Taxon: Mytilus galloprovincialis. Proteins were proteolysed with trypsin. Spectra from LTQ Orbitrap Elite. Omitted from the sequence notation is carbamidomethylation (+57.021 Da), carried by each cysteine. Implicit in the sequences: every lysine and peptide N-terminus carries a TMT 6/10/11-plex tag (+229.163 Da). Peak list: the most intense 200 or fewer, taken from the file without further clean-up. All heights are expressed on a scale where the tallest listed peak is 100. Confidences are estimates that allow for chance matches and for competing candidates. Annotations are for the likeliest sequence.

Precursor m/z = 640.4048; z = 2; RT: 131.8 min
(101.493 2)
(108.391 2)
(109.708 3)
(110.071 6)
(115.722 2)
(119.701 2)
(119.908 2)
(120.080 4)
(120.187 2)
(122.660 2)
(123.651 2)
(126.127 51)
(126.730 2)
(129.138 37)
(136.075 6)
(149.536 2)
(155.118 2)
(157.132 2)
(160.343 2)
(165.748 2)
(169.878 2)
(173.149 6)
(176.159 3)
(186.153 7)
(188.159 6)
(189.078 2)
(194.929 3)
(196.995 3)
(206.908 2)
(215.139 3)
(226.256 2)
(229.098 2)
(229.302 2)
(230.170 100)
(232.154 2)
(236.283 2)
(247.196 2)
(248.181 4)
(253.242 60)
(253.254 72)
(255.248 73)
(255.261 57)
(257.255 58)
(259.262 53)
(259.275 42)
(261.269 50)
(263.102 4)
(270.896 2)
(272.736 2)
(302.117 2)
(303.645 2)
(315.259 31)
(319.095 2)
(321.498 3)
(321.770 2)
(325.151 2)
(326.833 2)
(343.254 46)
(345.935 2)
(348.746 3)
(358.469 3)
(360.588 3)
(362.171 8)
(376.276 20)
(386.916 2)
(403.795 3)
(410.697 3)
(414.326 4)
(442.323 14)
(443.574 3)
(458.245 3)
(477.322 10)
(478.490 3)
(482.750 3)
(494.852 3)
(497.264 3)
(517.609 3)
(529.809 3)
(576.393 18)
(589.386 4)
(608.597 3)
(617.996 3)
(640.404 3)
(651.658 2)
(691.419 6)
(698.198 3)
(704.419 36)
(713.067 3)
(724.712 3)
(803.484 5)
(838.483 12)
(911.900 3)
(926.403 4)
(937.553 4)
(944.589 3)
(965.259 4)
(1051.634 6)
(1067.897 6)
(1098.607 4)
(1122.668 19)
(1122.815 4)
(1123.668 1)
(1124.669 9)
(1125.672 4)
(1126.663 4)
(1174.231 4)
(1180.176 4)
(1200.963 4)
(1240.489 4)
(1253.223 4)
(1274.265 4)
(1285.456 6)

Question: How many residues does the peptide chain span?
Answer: The peptide is 7 residues long.

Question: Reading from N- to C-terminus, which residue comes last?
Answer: K, that is, lysine.

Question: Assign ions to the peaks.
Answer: 120.080 is Imm-F, 126.127 is reporter, 129.138 is reporter, 230.170 is intact tag, 315.259 is a1, 343.254 is b1, 362.171 is internal VFD, 376.276 is y1, 414.326 is a2, 442.323 is b2, 477.322 is y2, 576.393 is y3, 589.386 is b3, 640.404 is prec²⁺, 691.419 is y4, 704.419 is b4, 803.484 is b5, 838.483 is y5, 937.553 is y6

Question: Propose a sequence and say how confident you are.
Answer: LVFDVTK
Assignment confidence: very high

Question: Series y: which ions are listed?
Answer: y1, y2, y3, y4, y5 and y6.

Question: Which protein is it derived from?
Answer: C1q domain-containing protein (MGAL_10B071812, A0A8B6FT93), residues 149 to 155 (other genes whose proteins hold it: 5).